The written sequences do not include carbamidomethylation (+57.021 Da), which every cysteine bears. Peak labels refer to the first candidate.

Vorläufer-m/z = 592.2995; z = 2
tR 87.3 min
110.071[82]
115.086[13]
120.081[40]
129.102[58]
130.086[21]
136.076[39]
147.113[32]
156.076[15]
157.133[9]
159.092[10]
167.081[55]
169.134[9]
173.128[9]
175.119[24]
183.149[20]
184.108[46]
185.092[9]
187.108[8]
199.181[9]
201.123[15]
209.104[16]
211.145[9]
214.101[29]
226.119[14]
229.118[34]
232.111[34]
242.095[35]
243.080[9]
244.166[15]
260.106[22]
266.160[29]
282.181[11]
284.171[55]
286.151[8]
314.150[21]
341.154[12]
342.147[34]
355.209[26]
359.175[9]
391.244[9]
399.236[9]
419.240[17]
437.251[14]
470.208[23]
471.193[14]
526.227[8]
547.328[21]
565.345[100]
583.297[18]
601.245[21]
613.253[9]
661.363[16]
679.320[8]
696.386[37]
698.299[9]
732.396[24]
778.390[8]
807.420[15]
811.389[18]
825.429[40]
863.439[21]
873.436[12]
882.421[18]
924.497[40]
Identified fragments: y5+ (565.345), imm. H (110.071), y1-H2O+ (129.102), y2+ (284.171), y8+ (924.497), y7+ (825.429), y6+ (696.386), b2-H2O+ (242.095), b3-NH3+ (342.147), int VE (229.118), a2+ (232.111), y1+ (147.113), y2-H2O+ (266.160), y3+ (355.209), b4-H2O+ (470.208), b2+ (260.106), b5-H2O+ (601.245), y1-NH3+ (130.086), int PL-CO (183.149), prec-H2O++ (583.297), b8-H2O+ (882.421), b7-H2O+ (811.389), int PLAH (419.240), int AH (209.104), int VE-CO (201.123), y7-H2O+ (807.420), b4-NH3+ (471.193), int PLA (282.181), b6-H2O+ (698.299), int PL (211.145), b3+ (359.175), b2-NH3+ (243.080)
Proposed sequence: QMVEMPLAHK
How sure: very strong, 99%
Calculated mass: 1182.5889 Da
Precursor error: -3.8 ppm
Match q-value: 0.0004
Protein: Serpin H1 (Serpinh1, P19324)
Residues: 253-262
Protein's organism: Mus musculus
Neutral mass: 1182.584 Da
Residues whose order the peaks leave open: Q1-M2, P6-L7

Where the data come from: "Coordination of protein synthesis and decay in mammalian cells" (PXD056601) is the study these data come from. The sample was prepared from Mus musculus. The enzyme used for digestion was trypsin. Measured on Orbitrap Exploris 480 (HCD).